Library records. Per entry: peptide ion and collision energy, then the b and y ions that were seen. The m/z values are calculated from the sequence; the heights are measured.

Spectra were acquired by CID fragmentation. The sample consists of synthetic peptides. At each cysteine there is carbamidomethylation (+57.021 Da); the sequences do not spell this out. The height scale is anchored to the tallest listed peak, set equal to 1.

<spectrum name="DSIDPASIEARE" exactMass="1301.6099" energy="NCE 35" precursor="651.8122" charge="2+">
<masses>304.1616 375.1987 431.1772 436.7273 504.2412 528.2300 578.2856 594.2988 599.2672 617.3253 686.2991 704.3574 775.3945 799.3832 872.4472 928.4258 999.4630 1155.5641</masses>
<heights>0.01 0.02 0.13 0.10 0.09 0.01 0.16 0.04 0.02 0.03 0.01 0.03 0.02 0.03 1.00 0.01 0.01 0.02</heights>
<ion>"y2" "y3" "b4" "y8++" "y4" "b5" "b11++" "y11++" "b6" "y5" "b7" "y6" "y7" "b8" "y8" "b9" "b10" "b11"</ion>
</spectrum>

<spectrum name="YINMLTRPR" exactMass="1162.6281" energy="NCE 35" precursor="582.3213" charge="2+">
<masses>175.1190 272.1717 277.1547 321.7059 387.2262 391.1976 428.2728 444.2476 446.7391 495.2655 500.7897 522.2381 529.3205 635.3221 642.4045 736.3698 773.4451 887.4880 892.4709 989.5237 1000.5720</masses>
<heights>0.13 0.69 0.31 0.08 0.23 0.77 0.26 1.00 0.26 0.07 0.46 0.28 0.61 0.08 0.44 0.03 0.31 0.64 0.79 0.16 0.03</heights>
<ion>"y1" "y2" "b2" "y5++" "y6++" "b3" "y3" "y7++" "b7++" "b8++" "y8++" "b4" "y4" "b5" "y5" "b6" "y6" "y7" "b7" "b8" "y8"</ion>
</spectrum>

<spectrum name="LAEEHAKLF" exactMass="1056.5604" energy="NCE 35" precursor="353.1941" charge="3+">
<masses>166.0863 185.1284 279.1703 290.6399 308.1843 326.1585 372.7056 437.2269 446.7480 472.7455 478.3024</masses>
<heights>0.03 0.10 0.01 0.02 0.05 0.04 0.05 0.51 0.02 1.00 0.03</heights>
<ion>"y1" "b2" "y2" "b5++" "y5++" "b6++" "y6++" "y7++" "b8++" "y8++" "y4"</ion>
</spectrum>

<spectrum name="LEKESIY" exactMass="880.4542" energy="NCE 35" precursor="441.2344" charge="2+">
<masses>182.0812 243.1339 295.1652 350.6974 587.3035 639.3348 700.3876</masses>
<heights>0.46 0.03 0.09 0.06 0.14 0.06 1.00</heights>
<ion>"y1" "b2" "y2" "b6++" "b5" "y5" "b6"</ion>
</spectrum>

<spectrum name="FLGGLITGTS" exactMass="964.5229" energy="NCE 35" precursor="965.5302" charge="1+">
<masses>365.1667 375.2027 478.2508 488.2867 591.3348 601.3708 648.3563 702.4185 705.3777 759.4399 818.4618 860.4876</masses>
<heights>0.01 0.03 0.12 0.29 0.01 0.75 0.04 0.44 0.15 0.34 0.03 1.00</heights>
<ion>"y4" "b4" "y5" "b5" "y6" "b6" "y7" "b7" "y8" "b8" "y9" "b9"</ion>
</spectrum>

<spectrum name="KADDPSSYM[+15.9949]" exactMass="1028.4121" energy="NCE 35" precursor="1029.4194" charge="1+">
<masses>329.1166 416.1486 430.1932 600.2334 614.2780 701.3101 715.2603 830.2873 864.3734 901.3244</masses>
<heights>0.03 0.02 0.15 1.00 0.04 0.10 0.10 0.01 0.38 0.04</heights>
<ion>"y2" "y3" "b4" "y5" "b6" "b7" "y6" "y7" "b8" "y8"</ion>
</spectrum>

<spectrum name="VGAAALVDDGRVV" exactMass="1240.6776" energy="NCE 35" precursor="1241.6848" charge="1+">
<masses>373.2558 430.2773 483.2926 545.3042 582.3610 660.3311 697.3879 759.3995 812.4149 869.4363 872.4836 943.5208 1014.5579 1025.5375 1085.5950 1124.6058 1142.6165</masses>
<heights>0.01 1.00 0.06 0.83 0.04 0.07 0.02 0.03 0.04 0.01 0.07 0.12 0.06 0.85 0.16 0.32 0.82</heights>
<ion>"y3" "y4" "b6" "y5" "b7" "y6" "b8" "y7" "b9" "b10" "y8" "y9" "y10" "b11" "y11" "b12" "y12"</ion>
</spectrum>

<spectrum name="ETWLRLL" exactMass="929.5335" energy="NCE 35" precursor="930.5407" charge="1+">
<masses>401.2871 417.1768 514.3712 530.2609 686.3621 700.4504 799.4461 801.4981</masses>
<heights>0.04 0.05 0.03 0.04 0.71 0.08 0.38 1.00</heights>
<ion>"y3" "b3" "y4" "b4" "b5" "y5" "b6" "y6"</ion>
</spectrum>

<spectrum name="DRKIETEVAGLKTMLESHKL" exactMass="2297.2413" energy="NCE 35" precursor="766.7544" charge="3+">
<masses>260.1969 397.2558 484.2878 486.2614 513.3143 521.7800 543.8024 550.2908 600.3445 606.8328 613.3304 628.8552 642.3569 664.3738 670.8802 713.9080 721.4041 726.4145 743.4046 786.9243 828.9531 843.4664 857.4550 872.4472 893.4744 907.9877 950.0164 951.5037 958.5026 971.5156 1014.0639 1020.0331 1042.5527 1084.0806 1086.5975 1099.5742 1212.6583 1256.7031</masses>
<heights>0.13 0.09 0.17 0.09 0.09 0.09 0.09 0.09 0.09 0.17 0.17 0.13 0.22 0.09 0.43 0.26 0.30 0.22 0.13 0.13 0.22 0.22 0.22 0.22 0.13 0.35 0.09 0.35 0.43 0.22 0.09 1.00 0.22 0.13 0.17 0.13 0.26 0.04</heights>
<ion>"y2" "y3" "y4" "b8++" "b4" "b9++" "y9++" "b10++" "y10++" "b11++" "y5" "y11++" "b5" "y12++" "b12++" "y13++" "b13++" "y6" "b6" "b14++" "y15++" "b15++" "y7" "b7" "y16++" "b16++" "y17++" "b17++" "y8" "b8" "y18++" "b18++" "b9" "b19++" "y9" "b10" "b11" "y11"</ion>
</spectrum>

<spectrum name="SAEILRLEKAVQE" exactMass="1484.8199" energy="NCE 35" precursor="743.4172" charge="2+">
<masses>276.1190 288.1190 375.1874 392.2398 401.2031 446.2245 456.7611 486.7773 514.2871 520.8086 543.3193 556.3271 574.3195 599.8613 605.8613 664.3826 669.8906 670.3882 699.9012 703.3621 783.4723 816.4462 912.5149 972.5472 1040.6099 1085.6313 1111.6470 1198.7155 1210.7155 1327.7579</masses>
<heights>0.13 0.11 0.07 0.02 0.07 0.07 0.03 0.05 0.05 0.04 0.06 0.29 0.22 0.19 0.28 0.15 0.24 0.40 0.18 0.12 0.21 0.10 0.95 0.12 0.66 0.09 0.42 0.04 1.00 0.01</heights>
<ion>"y2" "b3" "y3" "b7++" "b4" "y4" "b8++" "y8++" "b5" "b9++" "y9++" "b10++" "y5" "y10++" "b11++" "y11++" "b12++" "b6" "y12++" "y6" "b7" "y7" "b8" "y8" "b9" "y9" "b10" "y10" "b11" "y11"</ion>
</spectrum>

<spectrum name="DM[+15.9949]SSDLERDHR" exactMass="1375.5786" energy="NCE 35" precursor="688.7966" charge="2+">
<masses>312.1779 413.2199 514.2494 552.1606 557.7654 583.3059 601.7408 631.2831 665.2447 825.4326 950.3884 1065.4153 1202.4742</masses>
<heights>0.86 0.10 0.03 0.03 0.02 0.03 0.01 0.36 0.02 0.04 0.08 1.00 0.06</heights>
<ion>"y2" "y6++" "y8++" "b5" "y9++" "y4" "b10++" "y10++" "b6" "y6" "b8" "b9" "b10"</ion>
</spectrum>

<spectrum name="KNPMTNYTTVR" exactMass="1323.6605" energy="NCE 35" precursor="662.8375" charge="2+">
<masses>243.1452 343.6682 375.2350 471.2384 476.2827 493.2422 541.7686 572.2861 598.7900 639.3461 753.3890 854.4366 985.4772 1082.5299 1150.5562 1196.5729</masses>
<heights>0.13 0.02 0.02 0.01 0.05 0.02 0.18 0.02 0.18 0.08 0.07 0.14 0.04 1.00 0.02 0.16</heights>
<ion>"b2" "b6++" "y3" "b4" "y4" "y8++" "y9++" "b5" "y10++" "y5" "y6" "y7" "y8" "y9" "b10" "y10"</ion>
</spectrum>

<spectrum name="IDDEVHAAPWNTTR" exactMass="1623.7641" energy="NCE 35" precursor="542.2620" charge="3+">
<masses>229.1183 344.1452 355.1612 377.2143 387.6983 390.6798 423.2169 426.1983 473.1878 474.7247 491.2572 527.2649 567.7643 576.7991 624.7858 641.3204 677.3365 698.8339 709.3151 756.3473 774.3893 780.3522 845.4265 851.3893 916.4636</masses>
<heights>0.07 0.01 0.02 0.04 0.40 0.04 0.02 0.10 0.02 0.03 0.11 0.03 0.03 0.05 0.02 0.05 0.04 1.00 0.01 0.91 0.19 0.01 0.03 0.17 0.02</heights>
<ion>"b2" "b3" "b6++" "y3" "y6++" "b7++" "y7++" "b8++" "b4" "b9++" "y4" "y9++" "b10++" "y10++" "b11++" "y11++" "y5" "y12++" "b6" "y13++" "y6" "b7" "y7" "b8" "y8"</ion>
</spectrum>